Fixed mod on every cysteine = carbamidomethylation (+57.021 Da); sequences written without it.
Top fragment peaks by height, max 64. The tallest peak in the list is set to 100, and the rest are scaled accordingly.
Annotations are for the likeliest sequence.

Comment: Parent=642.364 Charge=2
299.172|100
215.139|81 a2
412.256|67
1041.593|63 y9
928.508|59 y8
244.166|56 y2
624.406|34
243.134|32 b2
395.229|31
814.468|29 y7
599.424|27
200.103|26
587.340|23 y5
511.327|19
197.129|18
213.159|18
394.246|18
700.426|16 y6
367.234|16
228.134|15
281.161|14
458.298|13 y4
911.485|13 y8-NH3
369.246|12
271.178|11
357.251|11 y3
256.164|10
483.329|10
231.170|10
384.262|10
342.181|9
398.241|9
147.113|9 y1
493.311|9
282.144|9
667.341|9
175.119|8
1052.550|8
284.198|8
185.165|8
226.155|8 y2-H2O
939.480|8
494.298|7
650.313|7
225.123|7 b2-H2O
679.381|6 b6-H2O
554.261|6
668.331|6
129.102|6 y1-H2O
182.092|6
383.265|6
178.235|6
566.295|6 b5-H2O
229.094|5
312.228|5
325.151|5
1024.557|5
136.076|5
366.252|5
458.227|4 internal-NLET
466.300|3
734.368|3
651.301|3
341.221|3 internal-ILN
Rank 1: EILNNLETLPK
Estimated probability: 99%
Modified residues: none
Elemental formula: C57H98N14O19
Share of listed intensity explained: 41%
Species: Trichoplusia ni
Observed mass: 1282.713 Da

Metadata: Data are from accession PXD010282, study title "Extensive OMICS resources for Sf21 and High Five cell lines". The study's record names Spodoptera frugiperda and Trichoplusia ni. Sample details: strain: High Five; material: cells; extract: tryptic peptides, high pH reversed-phase prefractionated; method: MaxQuant Andromeda peak list, HCD FTMS. Digested with trypsin. These are deconvoluted peaks, so an ion of higher charge, the precursor included, can appear at its 1+ m/z.